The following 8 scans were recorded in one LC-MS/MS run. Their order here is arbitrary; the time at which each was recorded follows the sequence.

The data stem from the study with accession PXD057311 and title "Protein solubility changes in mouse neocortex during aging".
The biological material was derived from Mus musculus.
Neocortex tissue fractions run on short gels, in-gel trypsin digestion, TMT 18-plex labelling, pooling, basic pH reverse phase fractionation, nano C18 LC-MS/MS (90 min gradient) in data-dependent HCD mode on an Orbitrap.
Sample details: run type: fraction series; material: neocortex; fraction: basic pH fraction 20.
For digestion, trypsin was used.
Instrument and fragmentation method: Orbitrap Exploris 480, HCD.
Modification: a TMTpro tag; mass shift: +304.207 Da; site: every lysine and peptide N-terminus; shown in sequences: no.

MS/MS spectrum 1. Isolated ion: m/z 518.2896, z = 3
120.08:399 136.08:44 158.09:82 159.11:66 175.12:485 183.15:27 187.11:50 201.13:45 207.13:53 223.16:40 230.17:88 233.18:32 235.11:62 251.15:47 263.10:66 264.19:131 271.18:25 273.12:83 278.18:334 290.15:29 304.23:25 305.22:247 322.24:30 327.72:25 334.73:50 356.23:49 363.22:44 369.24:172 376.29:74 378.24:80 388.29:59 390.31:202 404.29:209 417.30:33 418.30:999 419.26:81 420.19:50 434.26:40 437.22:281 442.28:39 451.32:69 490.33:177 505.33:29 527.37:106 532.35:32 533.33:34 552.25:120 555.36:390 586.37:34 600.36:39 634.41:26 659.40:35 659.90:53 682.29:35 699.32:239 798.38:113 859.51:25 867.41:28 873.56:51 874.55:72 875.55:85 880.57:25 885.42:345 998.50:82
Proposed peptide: LHLSVFDFDR
Match confidence: 99%
Marked peaks:
b1: 418.30
y1: 175.12
immonium F: 120.08
b2: 555.36
y7: 885.42
b2++: 278.18
y3: 437.22
tag ion: 305.22
y5: 699.32
a1: 390.31
b4-H2O++: 369.24
y4: 552.25
y6: 798.38
a2: 527.37
y2-NH3: 273.12
y8: 998.50
y1-NH3: 158.09
b4++: 378.24
internal FD: 263.10
internal SV-CO: 159.11
internal FD-CO: 235.11
b3++: 334.73
internal SV: 187.11
y3-NH3: 420.19
internal HL: 251.15
internal LS: 201.13
internal HL-CO: 223.16
y5-NH3: 682.29
y2: 290.15
y7-H2O: 867.41
RT: 90.8 min

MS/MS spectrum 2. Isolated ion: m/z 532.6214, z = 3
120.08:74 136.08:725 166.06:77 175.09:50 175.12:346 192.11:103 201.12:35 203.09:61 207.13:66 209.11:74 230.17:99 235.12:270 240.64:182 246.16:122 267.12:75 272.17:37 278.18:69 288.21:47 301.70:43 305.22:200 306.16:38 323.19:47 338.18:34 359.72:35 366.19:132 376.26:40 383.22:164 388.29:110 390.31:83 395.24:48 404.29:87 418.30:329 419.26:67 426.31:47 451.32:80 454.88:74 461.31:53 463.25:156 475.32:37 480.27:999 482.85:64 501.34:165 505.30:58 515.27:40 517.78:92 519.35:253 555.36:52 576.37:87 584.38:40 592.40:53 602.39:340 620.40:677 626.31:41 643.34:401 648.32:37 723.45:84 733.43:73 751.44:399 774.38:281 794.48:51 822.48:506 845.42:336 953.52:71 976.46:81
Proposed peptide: LTTMAMYPHAR
Match confidence: 99%
Marked peaks:
y4: 480.27
immonium Y: 136.08
b3: 620.40
b5: 822.48
y5: 643.34
b4: 751.44
y1: 175.12
b3-H2O: 602.39
y7: 845.42
b1: 418.30
y6: 774.38
internal PH: 235.12
b2: 519.35
tag ion: 305.22
y4++: 240.64
b2-H2O: 501.34
y3: 383.22
y4-NH3: 463.25
y3-NH3: 366.19
y2: 246.16
y3++: 192.11
a4: 723.45
a1: 390.31
y8: 976.46
internal HA: 209.11
b4-H2O: 733.43
b6: 953.52
internal PH-CO: 207.13
internal MA: 203.09
a3: 592.40
a5: 794.48
internal MA-CO: 175.09
y5-NH3: 626.31
internal PHA: 306.16
RT: 65.4 min

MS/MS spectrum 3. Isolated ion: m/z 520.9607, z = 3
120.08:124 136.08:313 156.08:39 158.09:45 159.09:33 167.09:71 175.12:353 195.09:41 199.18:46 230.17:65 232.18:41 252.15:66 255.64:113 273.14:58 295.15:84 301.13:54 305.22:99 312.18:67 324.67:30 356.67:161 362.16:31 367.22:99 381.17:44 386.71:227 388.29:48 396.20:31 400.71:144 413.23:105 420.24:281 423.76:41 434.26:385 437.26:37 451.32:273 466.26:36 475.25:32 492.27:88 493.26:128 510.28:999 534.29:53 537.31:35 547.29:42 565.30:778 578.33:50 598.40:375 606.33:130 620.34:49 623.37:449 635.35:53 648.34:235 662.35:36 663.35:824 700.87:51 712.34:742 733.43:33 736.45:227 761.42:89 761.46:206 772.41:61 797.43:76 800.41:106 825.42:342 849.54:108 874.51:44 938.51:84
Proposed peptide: EMM[Oxidation]LLLPTHR
Match confidence: 99%
Marked peaks:
y4: 510.28
b2: 565.30
b3: 712.34
y5: 623.37
b1: 434.26
y1: 175.12
b4: 825.42
b3-CH4SO: 648.34
y6: 736.45
y4-NH3: 493.26
y4++: 255.64
y7: 849.54
y3: 413.23
tag ion: 305.22
b4-CH4SO: 761.42
y4-H2O: 492.27
y2-NH3: 295.15
b5: 938.51
a4: 797.43
y2: 312.18
y1-NH3: 158.09
b5-CH4SO: 874.51
b2-H2O: 547.29
a2: 537.31
y3-NH3: 396.20
RT: 80.7 min

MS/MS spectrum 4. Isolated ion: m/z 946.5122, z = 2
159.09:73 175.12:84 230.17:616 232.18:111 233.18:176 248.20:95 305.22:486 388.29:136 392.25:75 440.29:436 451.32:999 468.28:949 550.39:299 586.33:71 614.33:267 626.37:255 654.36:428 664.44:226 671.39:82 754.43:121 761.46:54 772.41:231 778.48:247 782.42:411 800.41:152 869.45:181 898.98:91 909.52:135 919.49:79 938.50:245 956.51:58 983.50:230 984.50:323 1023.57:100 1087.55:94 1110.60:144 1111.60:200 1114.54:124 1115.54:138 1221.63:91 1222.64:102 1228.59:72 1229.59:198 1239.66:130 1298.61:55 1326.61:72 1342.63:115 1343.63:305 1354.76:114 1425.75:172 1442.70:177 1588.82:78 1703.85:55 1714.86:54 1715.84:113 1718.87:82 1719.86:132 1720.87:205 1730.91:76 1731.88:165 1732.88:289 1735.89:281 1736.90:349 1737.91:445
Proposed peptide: YWQSNMNNVK
Match confidence: 99%
Marked peaks:
y1: 451.32
b1: 468.28
tag ion: 305.22
a1: 440.29
b2: 654.36
b3: 782.42
y2: 550.39
a2: 626.37
y4: 778.48
b5: 983.50
y3: 664.44
b4: 869.45
y7: 1110.60
b6 13C: 1115.54
y5: 909.52
b6: 1114.54
a3: 754.43
b8: 1342.63
y8-NH3 13C: 1222.64
y6: 1023.57
y8-NH3: 1221.63
immonium W: 159.09
b7: 1228.59
y4-NH3: 761.46
RT: 79.3 min

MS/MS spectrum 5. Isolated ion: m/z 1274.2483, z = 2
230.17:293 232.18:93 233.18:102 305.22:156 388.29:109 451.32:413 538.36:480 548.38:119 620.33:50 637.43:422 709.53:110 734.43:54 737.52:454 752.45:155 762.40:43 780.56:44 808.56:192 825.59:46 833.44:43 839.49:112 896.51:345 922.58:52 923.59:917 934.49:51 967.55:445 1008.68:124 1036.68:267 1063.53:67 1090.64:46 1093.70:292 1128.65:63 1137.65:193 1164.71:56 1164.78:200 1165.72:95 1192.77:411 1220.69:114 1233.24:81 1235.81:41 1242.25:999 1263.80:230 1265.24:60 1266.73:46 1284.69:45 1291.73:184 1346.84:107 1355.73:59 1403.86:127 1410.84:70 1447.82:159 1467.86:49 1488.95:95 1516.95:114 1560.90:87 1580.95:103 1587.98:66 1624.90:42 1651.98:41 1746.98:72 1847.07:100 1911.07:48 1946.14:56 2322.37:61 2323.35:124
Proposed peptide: KADIGVAM[Oxidation]GIAGSDVSK
Match confidence: 99%
Marked peaks:
precursor-CH4SO++: 1242.25
b3: 923.59
y2: 538.36
b1: 737.52
y7: 967.55
y3: 637.43
y1: 451.32
b6: 1192.77
y6: 896.51
b5: 1093.70
b4: 1036.68
b7: 1263.80
y9: 1137.65
b2: 808.56
y11-CH4SO: 1291.73
y13-CH4SO: 1447.82
tag ion: 305.22
y4: 752.45
b9-CH4SO: 1403.86
a4: 1008.68
y10-CH4SO: 1220.69
b10-CH4SO: 1516.95
y5: 839.49
a1: 709.53
b8-CH4SO: 1346.84
b10: 1580.95
b14-CH4SO: 1847.07
y14-CH4SO: 1560.90
y16-CH4SO: 1746.98
b8: 1410.84
b11-CH4SO: 1587.98
precursor-H2O++: 1265.24
y11: 1355.73
b15-CH4SO: 1946.14
b9++: 734.43
b9: 1467.86
b14: 1911.07
y10: 1284.69
a2: 780.56
y14: 1624.90
a7: 1235.81
b11: 1651.98
RT: 86.9 min

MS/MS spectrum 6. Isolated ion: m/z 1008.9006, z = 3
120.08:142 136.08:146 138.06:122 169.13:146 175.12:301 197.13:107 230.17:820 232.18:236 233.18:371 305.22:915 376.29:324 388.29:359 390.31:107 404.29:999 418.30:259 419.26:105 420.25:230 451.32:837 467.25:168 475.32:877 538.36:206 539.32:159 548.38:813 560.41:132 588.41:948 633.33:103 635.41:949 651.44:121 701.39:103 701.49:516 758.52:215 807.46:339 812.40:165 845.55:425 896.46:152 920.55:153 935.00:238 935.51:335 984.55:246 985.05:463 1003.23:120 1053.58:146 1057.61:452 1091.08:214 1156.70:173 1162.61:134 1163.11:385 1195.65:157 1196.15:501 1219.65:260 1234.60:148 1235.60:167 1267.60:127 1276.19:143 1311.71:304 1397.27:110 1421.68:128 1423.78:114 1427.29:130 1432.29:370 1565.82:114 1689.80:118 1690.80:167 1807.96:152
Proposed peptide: VALIGSPVDLTYRYDHLGDSPK
Match confidence: 99%
Marked peaks:
b1: 404.29
y3: 635.41
b3: 588.41
tag ion: 305.22
b2: 475.32
y1: 451.32
y2: 548.38
b4: 701.49
b15++ 13C: 985.05
y7: 1057.61
b6: 845.55
y5: 807.46
y13++ 13C: 935.51
a1: 376.29
b15++: 984.55
y13++: 935.00
b5: 758.52
b9: 1156.70
b19++: 1195.65
y6: 920.55
internal PV-CO: 169.13
immonium Y: 136.08
y18++: 1162.61
a3: 560.41
precursor-NH3+++: 1003.23
internal PV: 197.13
RT: 90.8 min

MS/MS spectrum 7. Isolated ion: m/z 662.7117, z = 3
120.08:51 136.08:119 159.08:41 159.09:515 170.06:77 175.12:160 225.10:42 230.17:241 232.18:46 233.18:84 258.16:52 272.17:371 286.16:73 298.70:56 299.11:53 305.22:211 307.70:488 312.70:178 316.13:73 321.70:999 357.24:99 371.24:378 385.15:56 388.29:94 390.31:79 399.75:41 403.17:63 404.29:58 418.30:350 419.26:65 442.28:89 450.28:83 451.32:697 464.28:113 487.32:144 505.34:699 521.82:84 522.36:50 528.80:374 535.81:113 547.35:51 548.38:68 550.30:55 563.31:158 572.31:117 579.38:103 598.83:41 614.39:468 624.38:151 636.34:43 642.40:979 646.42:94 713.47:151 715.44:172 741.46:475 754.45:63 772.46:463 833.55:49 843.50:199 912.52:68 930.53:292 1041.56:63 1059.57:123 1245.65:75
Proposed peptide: ISHVWESAGTYK
Match confidence: 99%
Marked peaks:
b3++: 321.70
b3: 642.40
b2: 505.34
y1: 451.32
immonium W: 159.09
b4: 741.46
y2: 614.39
y4: 772.46
b4++: 371.24
b6++: 528.80
b1: 418.30
y6: 930.53
tag ion: 305.22
y5: 843.50
b3-H2O++: 312.70
y3: 715.44
b7-H2O++: 563.31
b3-H2O: 624.38
a4: 713.47
b2-H2O: 487.32
y7: 1059.57
immonium Y: 136.08
b7++: 572.31
b5++: 464.28
a1: 390.31
y8: 1245.65
internal VW: 286.16
internal WE: 316.13
y6-H2O: 912.52
y4-H2O: 754.45
internal WES: 403.17
y7-H2O: 1041.56
internal WES-H2O: 385.15
internal VW-CO: 258.16
b9++: 636.34
internal SH: 225.10
b8-H2O++: 598.83
internal SA: 159.08
RT: 84.1 min

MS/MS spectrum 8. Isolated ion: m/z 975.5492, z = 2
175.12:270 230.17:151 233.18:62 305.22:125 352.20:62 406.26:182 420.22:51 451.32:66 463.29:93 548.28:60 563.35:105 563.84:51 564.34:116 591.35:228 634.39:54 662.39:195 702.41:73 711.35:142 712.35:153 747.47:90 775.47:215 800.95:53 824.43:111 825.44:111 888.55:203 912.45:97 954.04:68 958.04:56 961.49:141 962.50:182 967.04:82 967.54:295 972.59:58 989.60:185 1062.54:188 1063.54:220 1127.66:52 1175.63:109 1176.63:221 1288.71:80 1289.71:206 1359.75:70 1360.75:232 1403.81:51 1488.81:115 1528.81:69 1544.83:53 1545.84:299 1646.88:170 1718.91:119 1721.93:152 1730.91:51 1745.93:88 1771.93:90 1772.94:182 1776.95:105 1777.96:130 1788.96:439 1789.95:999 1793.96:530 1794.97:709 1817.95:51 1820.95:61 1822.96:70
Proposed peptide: TGQALLTHLYQSSAR
Match confidence: 99%
Marked peaks:
y1: 175.12
b3: 591.35
y9 13C: 1063.54
b5: 775.47
b6: 888.55
b4: 662.39
y9: 1062.54
b7: 989.60
b1: 406.26
y6: 711.35
y8: 961.49
tag ion: 305.22
y7 13C: 825.44
y7: 824.43
y10: 1175.63
a3: 563.35
b2: 463.29
a5: 747.47
y11: 1288.71
y12: 1359.75
internal LTH: 352.20
y5: 548.28
a4: 634.39
y14: 1544.83
b8++: 563.84
y4: 420.22
RT: 86.6 min